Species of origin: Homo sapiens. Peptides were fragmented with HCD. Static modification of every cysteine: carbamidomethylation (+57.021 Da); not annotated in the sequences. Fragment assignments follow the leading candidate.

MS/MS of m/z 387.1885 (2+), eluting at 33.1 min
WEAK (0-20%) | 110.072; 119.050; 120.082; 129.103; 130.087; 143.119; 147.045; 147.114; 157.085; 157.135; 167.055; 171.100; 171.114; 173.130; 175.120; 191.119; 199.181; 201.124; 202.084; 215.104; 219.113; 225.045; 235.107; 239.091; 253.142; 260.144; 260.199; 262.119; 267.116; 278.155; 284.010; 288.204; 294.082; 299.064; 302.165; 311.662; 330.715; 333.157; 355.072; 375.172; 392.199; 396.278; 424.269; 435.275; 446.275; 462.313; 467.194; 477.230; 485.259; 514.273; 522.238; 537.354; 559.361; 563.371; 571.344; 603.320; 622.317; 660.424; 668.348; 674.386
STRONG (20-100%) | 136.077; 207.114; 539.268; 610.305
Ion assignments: [(120.08, "Imm-F"), (129.10, "y1-H2O"), (130.09, "y1-NH3"), (136.08, "Imm-Y"), (147.11, "y1"), (191.12, "internal AF-CO"), (207.11, "a2"), (219.11, "internal AF"), (235.11, "b2"), (260.14, "y2-H2O"), (262.12, "internal FN"), (278.16, "y2"), (333.16, "internal AFN"), (375.17, "y3-NH3"), (392.20, "y3"), (522.24, "y4-NH3"), (539.27, "y4"), (610.31, "y5")]
Putative IDs:
* YAFNMK (99%)
PTMs: none
Formula: C36H52N8O9S
Monoisotopic mass: 772.3578 Da
Precursor mass error: +6.0 ppm
Residues the ladder does not order: none